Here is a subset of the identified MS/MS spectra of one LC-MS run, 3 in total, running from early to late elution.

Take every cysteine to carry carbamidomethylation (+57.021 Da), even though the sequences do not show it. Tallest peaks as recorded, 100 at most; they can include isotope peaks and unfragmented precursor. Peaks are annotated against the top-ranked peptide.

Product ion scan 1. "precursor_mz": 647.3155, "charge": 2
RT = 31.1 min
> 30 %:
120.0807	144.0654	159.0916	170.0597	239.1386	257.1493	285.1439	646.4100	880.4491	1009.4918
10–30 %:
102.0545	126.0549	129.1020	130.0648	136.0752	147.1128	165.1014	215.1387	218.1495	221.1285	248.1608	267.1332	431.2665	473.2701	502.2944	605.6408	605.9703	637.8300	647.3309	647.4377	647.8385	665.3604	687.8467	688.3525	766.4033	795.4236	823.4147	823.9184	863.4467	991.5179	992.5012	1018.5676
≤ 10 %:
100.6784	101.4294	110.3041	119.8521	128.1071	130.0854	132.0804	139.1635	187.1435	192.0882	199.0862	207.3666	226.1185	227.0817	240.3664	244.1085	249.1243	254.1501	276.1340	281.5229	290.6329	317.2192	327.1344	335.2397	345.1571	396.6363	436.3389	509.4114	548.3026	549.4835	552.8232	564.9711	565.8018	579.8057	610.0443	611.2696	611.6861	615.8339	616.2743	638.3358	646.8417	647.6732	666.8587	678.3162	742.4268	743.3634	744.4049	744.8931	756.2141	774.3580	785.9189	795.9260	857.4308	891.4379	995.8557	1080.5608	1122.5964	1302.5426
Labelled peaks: 147.1128: y1 +K, 218.1495: y2 +A, 317.2192: y3 +V, 431.2665: y4 +N, 502.2944: y5 +A, 665.3604: y6 +Y, 766.4033: y7 +T, 880.4491: y8 +N, 1009.4918: y9 +E, 285.1439: b2 +[Acetyl]-EI, 129.1020: y1-H2O, 130.0854: y1-NH3, 267.1332: b2-H2O, 611.2696: b5-H2O, 144.0654: a1, 257.1493: a2, 102.0545: immonium E, 136.0752: immonium Y
Possible identities: {"[Acetyl]-EIENTYANVAK": "near certain"}
Share of listed intensity explained: 36%
Protein match: Chloride intracellular channel protein 2 (CLIC2, O15247)
Species: Homo sapiens
Precursor neutral mass: 1292.616 Da

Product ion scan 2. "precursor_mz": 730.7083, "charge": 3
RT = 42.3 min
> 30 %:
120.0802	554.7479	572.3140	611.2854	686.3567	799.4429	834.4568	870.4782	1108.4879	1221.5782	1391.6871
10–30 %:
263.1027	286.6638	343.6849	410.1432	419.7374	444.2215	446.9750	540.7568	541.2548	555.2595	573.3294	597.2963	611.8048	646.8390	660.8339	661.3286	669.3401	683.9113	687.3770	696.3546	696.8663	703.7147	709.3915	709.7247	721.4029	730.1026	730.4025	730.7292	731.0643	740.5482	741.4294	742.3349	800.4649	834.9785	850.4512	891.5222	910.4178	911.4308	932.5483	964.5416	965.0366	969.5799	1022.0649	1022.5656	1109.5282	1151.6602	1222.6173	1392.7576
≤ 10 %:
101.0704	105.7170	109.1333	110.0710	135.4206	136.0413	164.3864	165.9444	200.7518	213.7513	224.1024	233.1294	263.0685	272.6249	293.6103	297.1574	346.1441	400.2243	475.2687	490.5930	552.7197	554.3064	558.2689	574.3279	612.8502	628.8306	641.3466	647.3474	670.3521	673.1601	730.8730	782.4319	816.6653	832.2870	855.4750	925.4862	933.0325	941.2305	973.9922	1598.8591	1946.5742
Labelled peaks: 475.2687: y4, 572.3140: y5 +P, 286.6638: y5^2+, 686.3567: y6 +N, 343.6849: y6^2+, 799.4429: y7 +I, 400.2243: y7^2+, 870.4782: y8 +A, 683.9113: y13^2+, 741.4294: y14^2+ +D, 834.4568: y15^2+ +W, 263.1027: b2 +FD, 410.1432: b3 +M[Oxidation], 1108.4879: b9, 554.7479: b9^2+, 1221.5782: b10 +L, 611.2854: b10^2+, 660.8339: b11^2+ +V, 1391.6871: b12 +A, 696.3546: b12^2+, 554.3064: y5-H2O, 669.3401: y6-NH3, 782.4319: y7-NH3, 346.1441: b3-CH4SO, 263.0685: internal-DM[Oxidation], 120.0802: immonium F
Possible identities: {"FDM[Oxidation]IWDRGALVAINPGDRK": "near certain"}
Share of listed intensity explained: 46%
Protein match: Thiopurine S-methyltransferase (TPMT, P51580)
Species: Homo sapiens
Precursor neutral mass: 2189.103 Da

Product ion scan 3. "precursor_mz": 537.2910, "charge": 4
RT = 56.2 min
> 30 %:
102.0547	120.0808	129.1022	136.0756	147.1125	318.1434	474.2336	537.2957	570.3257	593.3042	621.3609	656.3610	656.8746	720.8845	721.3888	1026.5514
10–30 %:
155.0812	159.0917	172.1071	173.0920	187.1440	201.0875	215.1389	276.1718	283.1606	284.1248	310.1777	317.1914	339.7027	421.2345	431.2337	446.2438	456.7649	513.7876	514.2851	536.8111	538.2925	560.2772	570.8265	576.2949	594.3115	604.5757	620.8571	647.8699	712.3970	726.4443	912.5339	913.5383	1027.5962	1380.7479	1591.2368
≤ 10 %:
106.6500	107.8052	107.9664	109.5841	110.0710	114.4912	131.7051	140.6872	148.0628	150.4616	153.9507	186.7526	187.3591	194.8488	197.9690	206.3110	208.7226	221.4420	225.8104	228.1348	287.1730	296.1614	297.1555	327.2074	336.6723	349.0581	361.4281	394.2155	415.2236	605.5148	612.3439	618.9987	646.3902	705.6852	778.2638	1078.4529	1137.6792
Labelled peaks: 147.1125: y1 +K, 310.1777: y2 +Y, 726.4443: y5 +FRL, 456.7649: y6^2+ +W, 1026.5514: y7 +N, 513.7876: y7^2+, 570.3257: y8^2+ +L, 620.8571: y9^2+ +T, 656.3610: y10^2+ +A, 720.8845: y11^2+ +E, 276.1718: b2 +FK, 593.3042: b5 +PGY, 297.1555: b5^2+, 129.1022: y1-H2O, 612.3439: y9-NH3^2+, 537.2957: prec^4+, 318.1434: internal-PGY, 446.2438: internal-KPGY, 102.0547: immonium E, 120.0808: immonium F, 136.0756: immonium Y, 159.0917: immonium W, 570.8265: y8^2+ isotope, 594.3115: b5 isotope, 621.3609: y9^2+ isotope, 721.3888: y11^2+ isotope
Possible identities: {"FKPGYLEATLNWFRLYK": "near certain"}
Share of listed intensity explained: 51%
Protein match: Inorganic pyrophosphatase 2, mitochondrial (PPA2, Q9H2U2)
Species: Homo sapiens
Precursor neutral mass: 2145.135 Da

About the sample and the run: The sample was sourced from Homo sapiens. Digestion: trypsin. Tandem mass spectra were obtained by HCD.